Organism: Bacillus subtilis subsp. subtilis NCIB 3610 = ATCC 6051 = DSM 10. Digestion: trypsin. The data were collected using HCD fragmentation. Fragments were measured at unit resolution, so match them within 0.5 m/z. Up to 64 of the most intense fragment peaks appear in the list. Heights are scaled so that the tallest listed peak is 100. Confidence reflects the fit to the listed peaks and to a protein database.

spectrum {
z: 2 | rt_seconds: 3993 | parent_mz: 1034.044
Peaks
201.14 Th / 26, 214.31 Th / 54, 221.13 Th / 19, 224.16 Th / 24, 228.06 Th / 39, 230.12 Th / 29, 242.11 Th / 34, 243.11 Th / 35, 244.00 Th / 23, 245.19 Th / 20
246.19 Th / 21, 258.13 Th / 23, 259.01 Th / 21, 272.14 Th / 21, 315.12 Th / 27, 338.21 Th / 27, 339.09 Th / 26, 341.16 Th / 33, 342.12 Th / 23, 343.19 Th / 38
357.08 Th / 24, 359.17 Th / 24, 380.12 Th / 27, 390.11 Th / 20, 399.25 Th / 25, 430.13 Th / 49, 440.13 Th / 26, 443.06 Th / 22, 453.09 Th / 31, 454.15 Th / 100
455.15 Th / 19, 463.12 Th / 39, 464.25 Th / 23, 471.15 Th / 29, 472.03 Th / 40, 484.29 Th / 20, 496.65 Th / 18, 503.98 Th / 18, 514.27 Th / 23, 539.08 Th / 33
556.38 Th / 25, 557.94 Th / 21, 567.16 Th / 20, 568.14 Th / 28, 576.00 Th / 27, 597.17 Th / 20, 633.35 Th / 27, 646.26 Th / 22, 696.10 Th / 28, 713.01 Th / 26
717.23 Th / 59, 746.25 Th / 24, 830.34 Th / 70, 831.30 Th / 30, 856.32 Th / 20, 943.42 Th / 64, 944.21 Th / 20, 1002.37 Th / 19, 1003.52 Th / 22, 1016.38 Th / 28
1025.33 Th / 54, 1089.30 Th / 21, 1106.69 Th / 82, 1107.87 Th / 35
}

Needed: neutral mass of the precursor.
The value is 2066.073 Da, the product of (m/z − 1.00728) and 2.

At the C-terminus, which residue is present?
Arginine, i.e. R.

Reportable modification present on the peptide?
None.

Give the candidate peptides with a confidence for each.
QINDLEFTYIIATDLAAR
Reliability: very high

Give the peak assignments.
y2-H2O (228.06), b2 (242.11), y4 (430.13), a4 (443.06), b4-H2O (453.09), b4-NH3 (454.15), b4-NH3 M+1 (455.15), b4 (471.15), y9^2 (472.03), b5-NH3 (567.16), y6 (646.26), y7 (717.23), y8 (830.34), y8 M+1 (831.30), y15^2 (856.32), y9 (943.42), y10 (1106.69), y10 M+1 (1107.87)

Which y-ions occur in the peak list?
y4, y6, y7, y8, y9, y10 and y15.

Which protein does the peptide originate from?
DEAD-box ATP-dependent RNA helicase CshB (cshB, P54475), residues 290 to 307.

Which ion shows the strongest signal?
Assignment for m/z 454.15: b4-NH3, i.e. the first 4 residues (QIND), charge 1+ after loss of ammonia.